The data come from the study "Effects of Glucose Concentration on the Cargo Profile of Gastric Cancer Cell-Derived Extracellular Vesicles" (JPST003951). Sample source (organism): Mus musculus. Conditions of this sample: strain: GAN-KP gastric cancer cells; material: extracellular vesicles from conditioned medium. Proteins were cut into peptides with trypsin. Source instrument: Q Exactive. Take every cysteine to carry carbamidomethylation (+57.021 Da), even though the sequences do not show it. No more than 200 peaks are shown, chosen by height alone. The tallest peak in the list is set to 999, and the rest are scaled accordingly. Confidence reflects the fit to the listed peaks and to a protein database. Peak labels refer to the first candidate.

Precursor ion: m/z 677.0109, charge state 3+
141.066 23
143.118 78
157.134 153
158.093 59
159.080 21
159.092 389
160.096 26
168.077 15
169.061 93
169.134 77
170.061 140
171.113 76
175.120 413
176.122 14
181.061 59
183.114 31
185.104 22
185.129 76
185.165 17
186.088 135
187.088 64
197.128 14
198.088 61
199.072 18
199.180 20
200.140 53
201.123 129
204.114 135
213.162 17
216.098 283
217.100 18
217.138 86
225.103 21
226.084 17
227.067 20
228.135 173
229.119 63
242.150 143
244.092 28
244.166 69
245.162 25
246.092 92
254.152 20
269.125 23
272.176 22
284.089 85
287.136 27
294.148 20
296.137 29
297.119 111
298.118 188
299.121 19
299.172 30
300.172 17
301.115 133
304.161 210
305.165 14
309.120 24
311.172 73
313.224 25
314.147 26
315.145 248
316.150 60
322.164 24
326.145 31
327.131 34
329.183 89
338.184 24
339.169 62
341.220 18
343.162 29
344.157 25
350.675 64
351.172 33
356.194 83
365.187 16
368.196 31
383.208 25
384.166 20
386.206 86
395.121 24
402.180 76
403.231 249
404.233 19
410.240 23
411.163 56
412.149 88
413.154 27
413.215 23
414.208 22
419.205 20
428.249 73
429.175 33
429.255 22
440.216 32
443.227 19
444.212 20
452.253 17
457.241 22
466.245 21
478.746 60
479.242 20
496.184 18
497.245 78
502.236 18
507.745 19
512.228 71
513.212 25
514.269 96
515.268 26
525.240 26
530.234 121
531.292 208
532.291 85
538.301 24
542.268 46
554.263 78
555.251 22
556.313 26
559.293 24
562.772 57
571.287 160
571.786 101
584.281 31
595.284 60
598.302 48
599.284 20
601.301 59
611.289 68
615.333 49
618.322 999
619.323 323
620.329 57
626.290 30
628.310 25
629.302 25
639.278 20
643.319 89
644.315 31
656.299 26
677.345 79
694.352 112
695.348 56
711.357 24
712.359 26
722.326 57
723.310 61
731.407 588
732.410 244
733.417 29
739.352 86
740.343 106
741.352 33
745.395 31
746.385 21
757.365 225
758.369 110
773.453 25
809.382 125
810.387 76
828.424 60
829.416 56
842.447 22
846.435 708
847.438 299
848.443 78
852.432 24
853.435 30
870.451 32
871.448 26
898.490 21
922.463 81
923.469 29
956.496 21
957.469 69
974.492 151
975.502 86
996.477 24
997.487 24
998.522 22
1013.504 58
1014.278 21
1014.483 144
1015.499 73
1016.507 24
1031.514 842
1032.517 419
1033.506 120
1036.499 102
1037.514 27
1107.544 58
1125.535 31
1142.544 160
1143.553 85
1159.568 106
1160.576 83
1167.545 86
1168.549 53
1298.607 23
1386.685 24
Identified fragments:
- 618.32: y(5)
- 1031.51: y(9)
- 846.44: y(7)
- 731.41: y(6)
- 1032.52: y(9) M+1
- 175.12: y(1)
- 159.09: immonium W
- 619.32: y(5) M+1
- 847.44: y(7) M+1
- 216.10: int. QS
- 403.23: y(3)
- 315.15: b(2)
- 732.41: y(6) M+1
- 757.37: b(7)
- 304.16: y(2)
- 531.29: y(4)
- 298.12: b(2)-NH3
- 228.14: int. QV
- 571.29: y(10)-H2O^2
- 1142.54: y(10)-NH3
- 974.49: y(8)
- 1014.48: y(9)-NH3
- 242.15: int. QL
- 186.09: int. QG
- 301.12: int. GQD
- 201.12: int. LS
- 530.23: b(4)
- 758.37: b(7) M+1
- 1159.57: y(10)
- 740.34: b(7)-NH3
- 571.79: y(10)-H2O^2 M+1
- 514.27: y(4)-NH3
- 329.18: int. SQL
- 643.32: b(5)
- 975.50: y(8) M+1
- 739.35: b(7)-H2O
- 386.21: y(3)-NH3
- 532.29: y(4) M+1
- 1143.55: y(10)-NH3 M+1
- 1160.58: y(10) M+1
- 356.19: int. QLGG
- 143.12: int. LG-CO
- 848.44: y(7) M+2
- 402.18: b(3)
- 171.11: int. LG
- 311.17: int. SQL-H2O
- 428.25: int. LSQV
- 512.23: b(4)-H2O
- 957.47: y(8)-NH3
- 229.12: int. DL
- 198.09: int. QS-H2O
- 828.42: y(7)-H2O
- 478.75: y(8)-H2O^2
- 316.15: int. DLS
- 601.30: y(5)-NH3
- 158.09: y(1)-NH3
- 1013.50: y(9)-H2O
- 620.33: y(5) M+2
- 829.42: y(7)-NH3
- 200.14: int. QV-CO
- 429.18: int. QGQD
- 741.35: b(7)-NH3 M+1
- 870.45: b(8)
- 326.15: int. QSQ-H2O
- 183.11: int. LS-H2O
- 626.29: b(5)-NH3
- 299.17: int. QLG
- 733.42: y(6) M+2
- 244.09: int. QD
- 287.14: y(2)-NH3
- 314.15: int. QGQ
- 515.27: y(4)-NH3 M+1
- 871.45: b(8) M+1
- 160.10: immonium W M+1
- 344.16: int. QSQ
- 513.21: b(4)-NH3
- 852.43: b(8)-H2O
- 1386.69: y(13)
- 1298.61: b(12)
- 429.26: int. LSQV M+1
- 457.24: int. QSQL
- 444.21: int. QDLS
- 479.24: y(8)-NH3^2
- 384.17: b(3)-H2O
- 299.12: b(2)-NH3 M+1
- 404.23: y(3) M+1
- 507.75: y(9)-NH3^2
- 217.10: int. QS M+1
- 341.22: int. LGGL
- 176.12: y(1) M+1
- 305.17: y(2) M+1
Sequence: WQSQLGGLQGQDLSQVER - almost certain, 99%
Chemical formula: C86H137N27O30
Theoretical neutral mass: 2028.0025 Da
Share of listed intensity explained: 71%
Bonds covered: 15 of 17
From protein: Laminin subunit alpha-5 (Lama5, Q61001)
Position in protein: 2662-2679
Order not shown by the fragments: W1-Q2